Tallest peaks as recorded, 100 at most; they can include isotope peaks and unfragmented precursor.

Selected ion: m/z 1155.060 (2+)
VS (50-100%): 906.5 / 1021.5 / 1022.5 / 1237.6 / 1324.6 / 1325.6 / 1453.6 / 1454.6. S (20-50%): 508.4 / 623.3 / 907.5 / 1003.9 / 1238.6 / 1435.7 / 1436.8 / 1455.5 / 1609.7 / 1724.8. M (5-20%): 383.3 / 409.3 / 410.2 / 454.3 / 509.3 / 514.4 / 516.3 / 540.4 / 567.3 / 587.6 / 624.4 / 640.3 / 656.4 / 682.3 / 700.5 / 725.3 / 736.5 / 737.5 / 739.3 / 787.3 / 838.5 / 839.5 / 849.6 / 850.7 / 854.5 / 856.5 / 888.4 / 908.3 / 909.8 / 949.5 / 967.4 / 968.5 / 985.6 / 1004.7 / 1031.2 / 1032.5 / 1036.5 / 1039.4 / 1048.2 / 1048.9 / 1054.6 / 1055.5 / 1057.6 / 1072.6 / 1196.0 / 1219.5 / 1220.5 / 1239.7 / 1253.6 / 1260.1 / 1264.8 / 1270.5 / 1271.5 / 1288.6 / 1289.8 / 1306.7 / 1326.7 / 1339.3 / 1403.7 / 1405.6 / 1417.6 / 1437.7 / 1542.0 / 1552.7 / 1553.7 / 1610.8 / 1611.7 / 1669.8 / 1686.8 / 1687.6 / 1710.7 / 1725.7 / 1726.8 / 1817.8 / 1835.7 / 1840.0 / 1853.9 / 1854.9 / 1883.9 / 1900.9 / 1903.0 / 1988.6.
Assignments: y3 at 409.3; y4 at 508.4; y5 at 623.3; y6 at 736.5; y7 at 849.6; y8 at 906.5; y9 at 1021.5; y11 at 1237.6; y12 at 1324.6; y13 at 1453.6; y14 at 1552.7; y15 at 1609.7; y16 at 1724.8; y17 at 1853.9; y20++ at 1048.2; b9 at 856.5; b10 at 985.6; b11 at 1072.6; b13 at 1288.6; b14 at 1403.7; b17 at 1686.8; b19 at 1900.9; y8-H2O at 888.4; y11-H2O at 1219.5; y11-NH3 at 1220.5; y12-H2O at 1306.7; y13-H2O at 1435.7; y17-H2O at 1835.7; b6-H2O at 567.3; b7-H2O at 682.3; b8-H2O at 739.3; b9-H2O at 838.5; b10-H2O at 967.4; b11-H2O at 1054.6; b13-H2O at 1270.5; b17-NH3 at 1669.8; b19-NH3 at 1883.9; y4 isotope at 509.3; y5 isotope at 624.4; y6 isotope at 737.5; b9-H2O isotope at 839.5; y7 isotope at 850.7; y8 isotope at 907.5; y9 isotope at 1022.5; y11 isotope at 1238.6; y12 isotope at 1325.6; y13 isotope at 1454.6; y15 isotope at 1610.8; b17 isotope at 1687.6; y16 isotope at 1725.7; y17 isotope at 1854.9
Top hit: LTAGLEDGVESSEN(+0.98)GLLDVYAR
Posterior probability: 99%
Competing matches: nothing close
Mods: deamidation on N14
Chemical formula: C98H157N25O39
Bond coverage: 15 of 21
From protein: Uncharacterized protein (TCDM_10537, V5D2Y5)
Residues: 345-366

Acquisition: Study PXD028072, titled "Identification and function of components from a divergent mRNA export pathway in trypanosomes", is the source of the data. Sample origin: Trypanosoma cruzi Dm28c. Recorded for this sample: strain: Dm28c; genotype: wild type. The enzyme used for digestion was trypsin. Instrument for these spectra: LTQ Orbitrap XL ETD. Fragments were measured at unit resolution, so match them within 0.5 m/z.